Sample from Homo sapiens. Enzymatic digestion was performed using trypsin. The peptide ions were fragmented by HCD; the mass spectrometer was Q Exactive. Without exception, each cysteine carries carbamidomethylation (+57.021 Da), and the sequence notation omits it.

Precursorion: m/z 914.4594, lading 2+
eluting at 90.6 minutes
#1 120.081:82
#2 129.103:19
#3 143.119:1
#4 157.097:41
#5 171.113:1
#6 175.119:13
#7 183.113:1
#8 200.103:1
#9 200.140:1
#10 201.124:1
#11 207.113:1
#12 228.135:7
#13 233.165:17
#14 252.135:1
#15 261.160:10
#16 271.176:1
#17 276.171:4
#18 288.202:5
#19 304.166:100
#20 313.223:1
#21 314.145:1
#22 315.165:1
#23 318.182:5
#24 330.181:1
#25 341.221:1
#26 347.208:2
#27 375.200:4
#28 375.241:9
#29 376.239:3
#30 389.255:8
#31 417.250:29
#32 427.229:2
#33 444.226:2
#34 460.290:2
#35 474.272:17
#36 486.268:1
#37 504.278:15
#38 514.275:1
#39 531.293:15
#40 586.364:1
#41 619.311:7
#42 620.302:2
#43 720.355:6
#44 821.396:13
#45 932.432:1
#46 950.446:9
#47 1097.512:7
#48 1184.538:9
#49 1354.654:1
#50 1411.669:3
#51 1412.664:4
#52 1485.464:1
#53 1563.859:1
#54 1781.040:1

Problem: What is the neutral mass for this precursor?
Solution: Mass (neutral) 1826.904 Da, computed as (m/z − 1.00728) × 2.

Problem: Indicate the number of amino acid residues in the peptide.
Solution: Number of residues: 16.

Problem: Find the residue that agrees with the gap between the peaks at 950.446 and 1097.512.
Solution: The spacing comes out at 147.066. That corresponds to phenylalanine (F), residue mass 147.068.

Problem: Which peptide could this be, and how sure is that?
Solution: [+43.0058]-LFIGGLSFETTDESLR
Assignment confidence: probable, 90%
Next best: nothing close

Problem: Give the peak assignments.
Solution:
imm. F 120.081
a1 129.103
int. IG-CO 143.119
b1 157.097
int. IG 171.113
y1 175.119
int. LS-H2O 183.113
int. LS 201.124
int. IGG 228.135
int. FI-CO 233.165
int. FI 261.160
y2-NH3 271.176
a2 276.171
y2 288.202
b2 304.166
int. GGLS 315.165
int. FIG 318.182
int. IGGL 341.221
int. FIGG 375.200
y3 375.241
a3 389.255
b3 417.250
b4 474.272
y4-H2O 486.268
y4 504.278
b5 531.293
y5 619.311
y6 720.355
y7 821.396
y8-H2O 932.432
y8 950.446
y9 1097.512
y10 1184.538
y12 1354.654
y13 1411.669
y13 M+1 1412.664

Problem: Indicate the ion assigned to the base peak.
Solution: The peak at m/z 304.166 is the ion b2, which here means the first 2 residues (LF), charge 1+.

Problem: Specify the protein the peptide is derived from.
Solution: Heterogeneous nuclear ribonucleoprotein A1 (HNRNPA1, P09651), residues 16 to 31 (not unique: other genes encoding it, 2).

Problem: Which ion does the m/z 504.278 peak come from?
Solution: The peak at m/z 504.278 belongs to y4, i.e. the last 4 residues (ESLR), charge 1+.

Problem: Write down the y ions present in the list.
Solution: y1, y2, y3, y4, y5, y6, y7, y8, y9, y10, y12 and y13.